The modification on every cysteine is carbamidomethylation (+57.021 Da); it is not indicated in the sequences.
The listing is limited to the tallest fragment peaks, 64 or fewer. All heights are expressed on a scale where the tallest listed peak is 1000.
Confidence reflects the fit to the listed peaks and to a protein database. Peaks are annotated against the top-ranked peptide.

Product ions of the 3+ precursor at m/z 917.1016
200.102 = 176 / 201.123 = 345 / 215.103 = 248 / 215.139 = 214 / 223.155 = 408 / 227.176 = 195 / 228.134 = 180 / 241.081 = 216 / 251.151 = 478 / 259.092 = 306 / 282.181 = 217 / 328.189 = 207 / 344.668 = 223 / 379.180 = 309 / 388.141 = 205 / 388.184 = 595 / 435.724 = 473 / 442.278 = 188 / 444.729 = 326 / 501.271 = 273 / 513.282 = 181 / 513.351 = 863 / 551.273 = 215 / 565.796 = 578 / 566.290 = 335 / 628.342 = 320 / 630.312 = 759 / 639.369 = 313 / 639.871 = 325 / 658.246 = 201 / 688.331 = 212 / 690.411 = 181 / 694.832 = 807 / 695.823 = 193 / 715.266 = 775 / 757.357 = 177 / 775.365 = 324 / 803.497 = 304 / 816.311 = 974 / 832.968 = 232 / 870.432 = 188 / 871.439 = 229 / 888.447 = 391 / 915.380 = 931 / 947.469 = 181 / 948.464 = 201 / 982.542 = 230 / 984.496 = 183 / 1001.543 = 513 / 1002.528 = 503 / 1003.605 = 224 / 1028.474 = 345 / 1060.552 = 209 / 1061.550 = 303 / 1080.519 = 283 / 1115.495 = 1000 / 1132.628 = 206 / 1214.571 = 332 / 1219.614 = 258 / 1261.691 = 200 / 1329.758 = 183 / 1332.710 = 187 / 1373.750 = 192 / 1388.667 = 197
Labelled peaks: 658.25 y4, 715.27 y5 +G, 816.31 y6 +T, 915.38 y7 +V, 1028.47 y8 +L, 1115.50 y9 +S, 1214.57 y10 +V, 251.15 b2 +HL, 551.27 b4 +WN, 688.33 b5 +H, 344.67 b5^2, 775.37 b6 +S, 388.18 b6^2, 888.45 b7 +I, 444.73 b7^2, 1001.54 b8 +I, 501.27 b8^2, 565.80 b9^2 +E, 630.31 b10^2 +E, 1388.67 b11 +E, 694.83 b11^2, 757.36 b6-18, 379.18 b6-18^2, 870.43 b7-18, 435.72 b7-18^2, 984.50 b8-17, 223.16 a2, 201.12 SI internal, 227.18 II internal, 241.08 EE-18 internal, 259.09 EE internal
Peptide candidates:
#1 HLWNHSIIEEEFVSLVTGCCYR | 99%
Mods: only the fixed ones
Formula: C122H181N33O36S2
Mass error: +1.5 ppm
Explained intensity: 61%
Bonds covered: 16 of 21
Protein: Condensin complex subunit 1 (NCAPD2, Q15021)
Location: 183-204
Taxon: Homo sapiens
Neutral mass: 2748.283 Da
Stretches of unproven order: H1-L2, W3-N4, C19-R22

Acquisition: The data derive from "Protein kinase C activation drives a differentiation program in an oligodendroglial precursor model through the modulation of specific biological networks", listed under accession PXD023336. Sampled organism(s): Homo sapiens. Sample details: strain: MO3.13 oligodendroglial cell line; material: cells; treatment: untreated control; medium: DMEM high glucose with 10% FBS. The enzyme used for digestion was trypsin. Spectra from Q Exactive, fragmentation method HCD.